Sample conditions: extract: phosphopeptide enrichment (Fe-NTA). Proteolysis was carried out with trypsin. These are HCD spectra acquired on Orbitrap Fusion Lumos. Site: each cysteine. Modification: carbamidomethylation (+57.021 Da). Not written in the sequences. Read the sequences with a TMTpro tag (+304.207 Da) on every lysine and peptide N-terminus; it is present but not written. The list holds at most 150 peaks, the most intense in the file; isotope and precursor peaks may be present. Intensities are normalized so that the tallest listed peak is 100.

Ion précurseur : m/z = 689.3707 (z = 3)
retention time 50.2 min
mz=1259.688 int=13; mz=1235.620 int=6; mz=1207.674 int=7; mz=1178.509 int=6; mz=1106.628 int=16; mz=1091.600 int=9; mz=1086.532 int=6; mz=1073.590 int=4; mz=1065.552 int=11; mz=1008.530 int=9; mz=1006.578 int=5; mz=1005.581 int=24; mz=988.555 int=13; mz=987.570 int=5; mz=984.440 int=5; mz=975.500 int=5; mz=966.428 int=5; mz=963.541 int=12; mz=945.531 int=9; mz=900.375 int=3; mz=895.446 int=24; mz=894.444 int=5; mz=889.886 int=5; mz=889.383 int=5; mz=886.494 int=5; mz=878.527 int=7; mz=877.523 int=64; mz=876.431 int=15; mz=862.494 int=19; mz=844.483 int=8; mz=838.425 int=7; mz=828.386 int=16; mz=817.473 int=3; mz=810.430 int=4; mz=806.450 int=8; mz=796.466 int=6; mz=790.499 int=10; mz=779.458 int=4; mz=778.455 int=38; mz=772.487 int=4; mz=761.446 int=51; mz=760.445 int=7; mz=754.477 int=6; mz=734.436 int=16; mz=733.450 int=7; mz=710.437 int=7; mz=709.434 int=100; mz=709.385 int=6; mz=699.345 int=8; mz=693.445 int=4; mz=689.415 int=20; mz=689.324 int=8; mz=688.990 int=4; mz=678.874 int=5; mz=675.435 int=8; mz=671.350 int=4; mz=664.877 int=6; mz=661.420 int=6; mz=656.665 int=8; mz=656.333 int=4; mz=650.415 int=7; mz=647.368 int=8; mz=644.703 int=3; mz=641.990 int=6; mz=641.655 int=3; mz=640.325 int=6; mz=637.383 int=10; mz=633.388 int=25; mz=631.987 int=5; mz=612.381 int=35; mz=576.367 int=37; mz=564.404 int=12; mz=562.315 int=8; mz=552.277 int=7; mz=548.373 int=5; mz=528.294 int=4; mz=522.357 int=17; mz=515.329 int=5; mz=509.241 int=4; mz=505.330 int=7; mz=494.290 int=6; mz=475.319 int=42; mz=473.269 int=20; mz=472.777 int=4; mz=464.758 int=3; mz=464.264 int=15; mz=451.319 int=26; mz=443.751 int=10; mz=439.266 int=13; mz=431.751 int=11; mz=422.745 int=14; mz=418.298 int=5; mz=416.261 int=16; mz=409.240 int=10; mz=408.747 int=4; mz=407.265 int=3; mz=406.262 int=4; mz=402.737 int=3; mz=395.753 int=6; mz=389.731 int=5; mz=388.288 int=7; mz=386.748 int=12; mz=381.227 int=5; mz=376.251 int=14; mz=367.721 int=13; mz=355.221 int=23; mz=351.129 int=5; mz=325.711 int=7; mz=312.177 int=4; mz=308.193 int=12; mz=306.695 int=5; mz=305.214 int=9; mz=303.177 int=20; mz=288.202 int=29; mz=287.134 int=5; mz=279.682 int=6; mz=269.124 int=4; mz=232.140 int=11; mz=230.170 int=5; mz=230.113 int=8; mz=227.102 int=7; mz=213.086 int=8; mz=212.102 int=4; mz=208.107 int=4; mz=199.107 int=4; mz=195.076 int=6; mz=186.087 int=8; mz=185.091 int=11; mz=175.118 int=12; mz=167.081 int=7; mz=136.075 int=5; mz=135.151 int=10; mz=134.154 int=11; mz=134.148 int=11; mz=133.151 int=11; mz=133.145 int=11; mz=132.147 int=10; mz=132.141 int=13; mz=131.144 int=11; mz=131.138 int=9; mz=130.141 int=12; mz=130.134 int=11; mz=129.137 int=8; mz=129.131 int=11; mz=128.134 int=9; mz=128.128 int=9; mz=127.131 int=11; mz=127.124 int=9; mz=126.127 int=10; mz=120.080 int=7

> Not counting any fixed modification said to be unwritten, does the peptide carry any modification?
Yes. Modification entry: phosphorylation on S10.

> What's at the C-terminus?
Arginine, written R.

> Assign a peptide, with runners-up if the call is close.
AVTGQTTQVS[Phospho]PPVIAGR
How sure: almost certain, 99%
Next best: none found

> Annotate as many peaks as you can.
126.127 reporter ion; 127.124 reporter ion; 127.131 reporter ion; 128.128 reporter ion; 128.134 reporter ion; 129.131 reporter ion; 129.137 reporter ion; 130.134 reporter ion; 130.141 reporter ion; 131.138 reporter ion; 131.144 reporter ion; 132.141 reporter ion; 132.147 reporter ion; 133.145 reporter ion; 133.151 reporter ion; 134.148 reporter ion; 134.154 reporter ion; 135.151 reporter ion; 175.118 y1; 186.087 int(GQ); 212.102 int(QT-H2O); 230.113 int(QT); 232.140 y2; 269.124 int(TGQ-H2O); 287.134 int(TGQ); 303.177 y3; 305.214 intact tag; 306.695 y6++; 355.221 y7++; 376.251 b1; 389.731 y8-H3PO4++; 407.265 int(PPVI); 416.261 y4; 439.266 y9-H3PO4++; 475.319 b2; 515.329 y5; 548.373 a3; 576.367 b3; 612.381 y6; 633.388 b4; 709.434 y7; 710.437 y7 isotope; 733.450 a5; 761.446 b5; 778.455 y8-H3PO4; 779.458 y8-H3PO4 isotope; 844.483 b6-H2O; 862.494 b6; 876.431 y8; 877.523 y9-H3PO4; 878.527 y9-H3PO4 isotope; 945.531 b7-H2O; 963.541 b7; 975.500 y9; 1005.581 y10-H3PO4; 1006.578 y10-H3PO4 isotope; 1073.590 b8-H2O; 1086.532 y10-NH3; 1091.600 b8; 1106.628 y11-H3PO4; 1207.674 y12-H3PO4; 1259.688 b10-H3PO4

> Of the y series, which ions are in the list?
y1, y2, y3, y4, y5, y6, y7, y8 and y9.

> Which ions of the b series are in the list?
b1, b2, b3, b4, b5, b6, b7 and b8.